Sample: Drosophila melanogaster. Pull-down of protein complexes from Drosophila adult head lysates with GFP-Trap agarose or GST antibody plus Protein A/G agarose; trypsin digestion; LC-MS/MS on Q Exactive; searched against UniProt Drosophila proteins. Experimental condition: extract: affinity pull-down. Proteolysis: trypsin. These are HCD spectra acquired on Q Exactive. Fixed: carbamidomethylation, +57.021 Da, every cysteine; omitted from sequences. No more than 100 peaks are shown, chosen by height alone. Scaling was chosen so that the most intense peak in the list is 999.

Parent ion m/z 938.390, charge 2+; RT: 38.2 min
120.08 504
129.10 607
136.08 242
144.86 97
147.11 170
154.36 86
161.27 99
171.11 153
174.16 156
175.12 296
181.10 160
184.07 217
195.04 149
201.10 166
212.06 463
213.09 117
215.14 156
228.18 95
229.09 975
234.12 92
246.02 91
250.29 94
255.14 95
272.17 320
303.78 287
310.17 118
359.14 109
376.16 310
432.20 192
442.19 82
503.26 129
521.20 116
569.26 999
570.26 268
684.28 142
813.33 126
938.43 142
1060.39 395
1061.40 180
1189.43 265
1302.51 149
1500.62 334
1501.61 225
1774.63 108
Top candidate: NNFPTLESCEDHCPR (very high)
PTMs: only the fixed ones
Chemical formula: C76H114N24O28S2
Matched intensity: 64%
Bonds covered: 11 of 14
From protein: Papilin (Ppn, Q868Z9)
Location: 1828-1842
Order not shown by the fragments: P4-T5, S8-C9
Peak annotations:
- imm. F, 120.08
- y1, 175.12
- a2, 201.10
- b2-17, 212.06
- TL internal, 215.14
- b2, 229.09
- y2, 272.17
- b3-17, 359.14
- b3, 376.16
- y3, 432.20
- y4, 569.26
- y4 13C, 570.26
- y5, 684.28
- y6, 813.33
- y8, 1060.39
- y8 13C, 1061.40
- y9, 1189.43
- y10, 1302.51
- y12, 1500.62
- y12 13C, 1501.61